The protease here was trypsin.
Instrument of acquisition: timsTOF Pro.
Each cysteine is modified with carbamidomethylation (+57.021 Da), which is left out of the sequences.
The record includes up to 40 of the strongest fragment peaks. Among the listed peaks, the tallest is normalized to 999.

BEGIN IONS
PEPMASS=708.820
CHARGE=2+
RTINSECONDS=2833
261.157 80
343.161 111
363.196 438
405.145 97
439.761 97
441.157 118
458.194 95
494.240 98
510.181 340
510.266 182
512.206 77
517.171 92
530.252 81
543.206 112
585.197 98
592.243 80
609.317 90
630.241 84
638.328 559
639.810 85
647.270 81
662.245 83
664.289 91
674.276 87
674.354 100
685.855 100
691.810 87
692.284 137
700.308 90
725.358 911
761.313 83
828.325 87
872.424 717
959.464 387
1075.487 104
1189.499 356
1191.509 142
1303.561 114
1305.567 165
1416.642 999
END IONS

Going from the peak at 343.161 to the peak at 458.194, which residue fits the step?
Gap 115.033: aspartate (D), residue mass 115.027.

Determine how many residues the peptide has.
Number of residues: 12.

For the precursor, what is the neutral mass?
1415.625 Da, which is the difference m/z − 1.00728 multiplied by 2.

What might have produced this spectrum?
LNDDSFSQFSTR
Confidence: near certain

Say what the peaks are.
| m/z | ion |
|---|---|
| 343.161 | b3 |
| 363.196 | y3 |
| 441.157 | b4-NH3 |
| 458.194 | b4 |
| 510.266 | y4 |
| 638.328 | y5 |
| 664.289 | a6 |
| 674.276 | b6-H2O |
| 692.284 | b6 |
| 700.308 | p-NH3^2 |
| 725.358 | y6 |
| 761.313 | b7-H2O |
| 872.424 | y7 |
| 959.464 | y8 |
| 1189.499 | y10 |
| 1303.561 | y11 |
| 1416.642 | p |

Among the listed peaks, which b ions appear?
b3, b4 and b6.

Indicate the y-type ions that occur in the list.
y3, y4, y5, y6, y7, y8, y10 and y11.

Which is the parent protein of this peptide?
TonB-dependent receptor (BKM63_08410, A0A1J7BW44), residues 868 to 879 (other genes whose proteins hold it: 1).